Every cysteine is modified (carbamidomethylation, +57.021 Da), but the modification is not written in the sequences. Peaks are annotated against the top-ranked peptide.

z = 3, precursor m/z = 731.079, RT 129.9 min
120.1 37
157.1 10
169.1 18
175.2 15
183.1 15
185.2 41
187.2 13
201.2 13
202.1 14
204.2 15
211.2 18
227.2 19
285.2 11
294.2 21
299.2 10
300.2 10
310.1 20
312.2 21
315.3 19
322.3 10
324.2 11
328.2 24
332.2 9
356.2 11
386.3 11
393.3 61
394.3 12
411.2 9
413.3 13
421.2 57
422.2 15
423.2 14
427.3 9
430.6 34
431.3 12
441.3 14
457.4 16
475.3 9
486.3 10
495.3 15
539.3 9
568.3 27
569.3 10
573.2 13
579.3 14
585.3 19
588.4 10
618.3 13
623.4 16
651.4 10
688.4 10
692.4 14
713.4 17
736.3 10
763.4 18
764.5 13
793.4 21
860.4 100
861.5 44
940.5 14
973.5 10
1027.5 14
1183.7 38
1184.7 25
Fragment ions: 120.1 -> Imm-F | 157.1 -> y1-H2O | 175.2 -> y1 | 294.2 -> a3 | 322.3 -> y2 | 393.3 -> a4 | 421.2 -> b4 | 422.2 -> b4 M+1 | 430.6 -> y7 2+ | 568.3 -> b5 | 569.3 -> b5 M+1 | 579.3 -> y4 | 692.4 -> y5 | 763.4 -> y6 | 860.4 -> y7 | 861.5 -> y7 M+1 | 973.5 -> y8 | 1183.7 -> y10 | 1184.7 -> y10 M+1
Matches:
1. [Gln->pyro-Glu]-QPLVFPETLPLLPALEQFR | 99%
Modified residues: cyclisation to pyroglutamate on the N-terminus
Elemental formula: C106H163N23O27
Explained intensity: 46%
Backbone bonds with an ion: 10 of 18
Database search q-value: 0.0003
Stretches of unproven order: Q1-V4, P6-L9, P10-L11, E16-Q17

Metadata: The sample derives from Salmonella phage SPN3US. Conditions of this sample: material: cells; medium: M9CA medium with glucose. Enzymatic digestion was performed using trypsin. Spectrometer: Orbitrap Fusion Lumos. Fragments were measured at unit resolution, so match them within 0.5 m/z.